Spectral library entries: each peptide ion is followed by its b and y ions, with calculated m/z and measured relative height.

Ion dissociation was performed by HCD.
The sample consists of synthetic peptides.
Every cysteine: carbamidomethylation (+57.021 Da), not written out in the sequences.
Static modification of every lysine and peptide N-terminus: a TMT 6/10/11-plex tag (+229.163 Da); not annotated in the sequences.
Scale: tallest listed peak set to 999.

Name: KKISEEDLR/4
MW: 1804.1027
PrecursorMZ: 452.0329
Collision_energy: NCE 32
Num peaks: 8
175.119 80 y1
288.203 480 y2
315.567 20 b2³⁺
353.262 10 b3³⁺
425.286 30 b5³⁺
468.301 20 b6³⁺
506.643 999 b7³⁺
544.338 20 b8³⁺

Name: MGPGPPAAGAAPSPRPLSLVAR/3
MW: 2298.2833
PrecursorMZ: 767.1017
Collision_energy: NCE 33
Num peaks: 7
175.119 10 y1
361.211 10 b1
418.232 10 b2
572.306 10 b4
767.447 999 y16²⁺
941.536 10 y20²⁺
970.047 20 y21²⁺

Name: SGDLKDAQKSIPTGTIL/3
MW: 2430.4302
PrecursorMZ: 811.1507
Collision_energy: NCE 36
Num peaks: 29
132.102 42 y1
245.186 139 y2
317.202 69 b1
374.224 28 b2
480.300 97 b5²⁺
489.251 638 b3
504.303 14 y5
537.813 999 b6²⁺
573.332 985 b7²⁺
601.356 500 y6
637.361 125 b8²⁺
714.440 139 y7
736.930 28 y12²⁺
801.472 55 y8
815.990 263 b9²⁺
859.506 610 b10²⁺
915.559 69 y13²⁺
916.048 486 b11²⁺
959.593 42 b5
972.101 69 y14²⁺
1015.098 69 b13²⁺
1029.614 28 y15²⁺
1043.609 111 b14²⁺
1058.125 42 y16²⁺
1074.620 139 b6
1094.133 111 b15²⁺
1158.729 28 y9
1273.715 42 b8
1357.825 42 y11

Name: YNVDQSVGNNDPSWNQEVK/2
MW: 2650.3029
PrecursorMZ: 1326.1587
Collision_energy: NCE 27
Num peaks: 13
376.276 416 y1
393.234 83 b1
475.344 166 y2
604.387 83 y3
606.345 166 b3
721.372 583 b4
732.445 83 y4
846.488 166 y5
849.430 166 b5
936.462 83 b6
1035.531 166 b7
1216.652 999 y8
1435.665 500 b11

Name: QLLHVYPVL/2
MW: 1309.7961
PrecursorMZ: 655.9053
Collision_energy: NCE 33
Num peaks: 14
132.102 10 y1
231.170 110 y2
328.223 799 y3
358.229 70 b1
361.232 999 b4²⁺
410.766 549 b5²⁺
471.313 190 b2
491.286 240 y4
492.297 420 b6²⁺
540.824 40 b7²⁺
584.397 430 b3
721.456 420 b4
820.524 320 b5
983.588 180 b6

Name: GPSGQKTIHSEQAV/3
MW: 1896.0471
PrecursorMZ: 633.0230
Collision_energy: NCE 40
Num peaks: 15
118.086 60 y1
189.123 60 y2
287.192 70 b1
317.182 10 y3
471.276 50 b3
507.311 280 b6²⁺
528.298 90 b4
557.835 919 b7²⁺
614.377 999 b8²⁺
656.357 30 b5
670.315 20 y6
682.906 190 b9²⁺
726.422 50 b10²⁺
790.943 80 b11²⁺
854.973 10 b12²⁺

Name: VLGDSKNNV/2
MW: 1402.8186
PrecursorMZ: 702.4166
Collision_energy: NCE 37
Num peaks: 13
329.239 310 b1
442.323 120 b2
499.344 30 b3
529.834 70 b6²⁺
586.856 60 b7²⁺
614.371 240 b4
643.877 130 b8²⁺
701.403 40 b5
703.430 999 y4
790.462 170 y5
905.489 20 y6
962.510 110 y7
1075.594 160 y8

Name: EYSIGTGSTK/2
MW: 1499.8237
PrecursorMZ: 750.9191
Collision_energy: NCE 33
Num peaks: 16
359.213 609 b1
376.276 290 y1
477.323 120 y2
522.276 370 b2
564.355 50 y3
609.308 569 b3
621.377 280 y4
722.392 470 b4
779.446 999 y6
880.461 220 b6
892.530 230 y7
937.483 50 b7
979.562 470 y8
1024.515 60 b8
1125.562 40 b9
1142.625 400 y9

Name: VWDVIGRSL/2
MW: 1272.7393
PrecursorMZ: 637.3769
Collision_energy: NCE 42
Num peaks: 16
132.102 70 y1
219.134 190 y2
329.239 509 b1
375.235 50 y3
432.257 120 y4
515.318 110 b2
528.314 140 b7²⁺
545.341 80 y5
571.830 40 b8²⁺
630.345 999 b3
644.409 539 y6
729.413 420 b4
759.436 100 y7
842.497 100 b5
899.519 50 b6
945.515 190 y8

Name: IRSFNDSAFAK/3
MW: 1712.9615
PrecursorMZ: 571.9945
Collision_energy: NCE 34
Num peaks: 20
250.181 20 b2²⁺
297.694 30 y3²⁺
343.254 20 b1
376.276 220 y1
424.253 40 b5²⁺
447.313 390 y2
481.766 999 b6²⁺
525.282 200 b7²⁺
560.801 190 b8²⁺
594.381 250 y3
634.335 130 b9²⁺
665.418 110 y4
669.854 50 b10²⁺
686.365 10 y10²⁺
752.450 330 y5
867.477 20 y6
962.526 40 b6
1049.558 10 b7
1120.595 30 b8
1128.589 10 y8